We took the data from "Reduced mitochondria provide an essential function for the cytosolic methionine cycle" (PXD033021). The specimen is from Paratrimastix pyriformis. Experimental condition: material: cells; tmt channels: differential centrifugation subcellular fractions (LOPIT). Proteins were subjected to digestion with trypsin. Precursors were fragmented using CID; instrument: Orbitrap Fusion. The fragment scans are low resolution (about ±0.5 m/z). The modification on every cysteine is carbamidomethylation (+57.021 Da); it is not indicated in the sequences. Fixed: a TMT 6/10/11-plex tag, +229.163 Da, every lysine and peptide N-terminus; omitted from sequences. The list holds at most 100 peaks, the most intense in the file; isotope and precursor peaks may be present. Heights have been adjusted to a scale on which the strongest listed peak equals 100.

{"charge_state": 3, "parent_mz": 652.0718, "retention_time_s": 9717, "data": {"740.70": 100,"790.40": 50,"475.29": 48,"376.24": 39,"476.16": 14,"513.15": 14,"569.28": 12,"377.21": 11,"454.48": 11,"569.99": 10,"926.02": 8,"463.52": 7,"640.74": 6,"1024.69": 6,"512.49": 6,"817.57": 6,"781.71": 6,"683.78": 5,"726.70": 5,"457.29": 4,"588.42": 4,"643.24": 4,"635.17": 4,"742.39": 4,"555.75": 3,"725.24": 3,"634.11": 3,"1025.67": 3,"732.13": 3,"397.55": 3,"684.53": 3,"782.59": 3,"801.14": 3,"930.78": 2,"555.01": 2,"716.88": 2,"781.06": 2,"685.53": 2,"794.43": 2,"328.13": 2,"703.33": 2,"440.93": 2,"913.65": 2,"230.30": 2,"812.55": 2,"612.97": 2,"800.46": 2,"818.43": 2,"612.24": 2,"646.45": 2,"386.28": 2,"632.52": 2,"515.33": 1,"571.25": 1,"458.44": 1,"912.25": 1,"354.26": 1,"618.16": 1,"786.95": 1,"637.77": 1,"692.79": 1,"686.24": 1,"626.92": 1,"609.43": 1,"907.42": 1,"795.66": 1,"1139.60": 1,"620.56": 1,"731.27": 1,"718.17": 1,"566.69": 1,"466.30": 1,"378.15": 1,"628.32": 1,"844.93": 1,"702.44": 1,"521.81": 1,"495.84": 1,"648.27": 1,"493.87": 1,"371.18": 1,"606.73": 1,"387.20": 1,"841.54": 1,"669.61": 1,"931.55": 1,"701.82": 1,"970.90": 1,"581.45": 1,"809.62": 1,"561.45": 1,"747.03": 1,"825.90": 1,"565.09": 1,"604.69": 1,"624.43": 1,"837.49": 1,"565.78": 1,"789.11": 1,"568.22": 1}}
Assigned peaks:
ion	m/z
y1	376.24
y2	475.29
y3	588.42
y5	817.57
b5	725.24
b7++	463.52
b8	1024.69
b8++	513.15
b9++	569.28
b12++	740.70
b13++	790.40
y2-H2O	457.29
b6-H2O	794.43
b7-H2O++	454.48
b13-H2O++	781.06
y1 isotope	377.21
y2-H2O isotope	458.44
y2 isotope	476.16
y5 isotope	818.43
b8 isotope	1025.67
Top candidate: GVPELSIVIDNLVK
Conf.: firm
Close rivals: -
PTMs: only the fixed ones | Formula: C84[13C]8H158N18[15N]2O25 | Calculated monoisotopic mass: 1953.1916 Da | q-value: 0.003 | Protein's organism: Paratrimastix pyriformis | Measured neutral mass: 1953.194 Da | Order not shown by the fragments: G1-L5, S6-I7, D10-N11